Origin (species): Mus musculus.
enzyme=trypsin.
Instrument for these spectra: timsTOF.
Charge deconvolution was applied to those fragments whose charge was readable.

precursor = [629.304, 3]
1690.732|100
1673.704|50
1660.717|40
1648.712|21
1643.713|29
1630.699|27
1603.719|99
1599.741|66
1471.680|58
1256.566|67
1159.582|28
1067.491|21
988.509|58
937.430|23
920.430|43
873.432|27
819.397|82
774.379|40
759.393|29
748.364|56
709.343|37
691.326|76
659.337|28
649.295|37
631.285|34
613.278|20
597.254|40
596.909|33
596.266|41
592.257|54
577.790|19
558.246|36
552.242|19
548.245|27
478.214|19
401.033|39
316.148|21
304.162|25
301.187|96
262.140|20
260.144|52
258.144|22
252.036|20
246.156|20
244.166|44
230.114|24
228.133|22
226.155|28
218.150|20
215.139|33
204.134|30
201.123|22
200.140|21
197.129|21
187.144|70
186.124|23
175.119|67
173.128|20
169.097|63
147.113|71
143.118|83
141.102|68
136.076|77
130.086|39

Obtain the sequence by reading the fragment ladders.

At charge 3+, a precursor m/z of 629.304 gives a neutral mass of 1884.890 Da.

y fragments, read from the C-terminus, starting with one water and one proton (19.018):
y1 147.113: +128.095 = K
y2 262.140: +115.027 = D
y4 478.214: +216.074 = a gap that could be D + T, or E + S
y5 592.257: +114.043 = N
y6 691.326: +99.069 = V
y8 920.430: +229.104 = a gap that could be Q + T
y9 1067.491: +147.061 = F
y ion 1599.741: +532.250 = an unassigned stretch
What is left from the last y ion to MH+: 286.16 = an unassigned stretch

The b ladder begins at 1.007 (a proton) and is read from the N-terminus:
b1 186.124: +185.117 = K with the terminal +57.02
b ion 548.245: +362.121 = an unassigned stretch
b ion 649.295: +101.050 = T
b ion 748.364: +99.069 = V
b ion 819.397: +71.033 = A

b 186.124 plus y 1599.741 differs from the neutral mass plus two protons by 101.04 = T
b 548.245 plus y 1599.741 differs from the neutral mass plus two protons by 261.08 = a gap that could be C(+57.02) + T, or M(+15.99) + N

Together the steps give [Carbamidomethyl]-KT(261.08 Da)TVAF(229.104 Da)VN(216.074 Da)DK, with each open stretch written as its mass.

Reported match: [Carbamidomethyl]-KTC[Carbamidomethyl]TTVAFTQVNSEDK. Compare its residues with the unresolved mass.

Gap 261.08 -> C[Carbamidomethyl]T (261.078)
Gap 229.104 -> TQ (229.106)
Gap 216.074 -> SE (216.075)
The whole peptide comes to 1884.889 Da, against 1884.890 measured.

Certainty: probable, 90%
Peak assignments: 147.113 y(1); 262.140 y(2); 478.214 y(4); 592.257 y(5); 691.326 y(6); 920.430 y(8); 1067.491 y(9); 1599.741 y(14); 186.124 b(1); 548.245 b(4); 649.295 b(5); 748.364 b(6); 819.397 b(7); 130.086 y(1)-NH3; 631.285 b(5)-H2O; 316.148 b(5)-H2O²⁺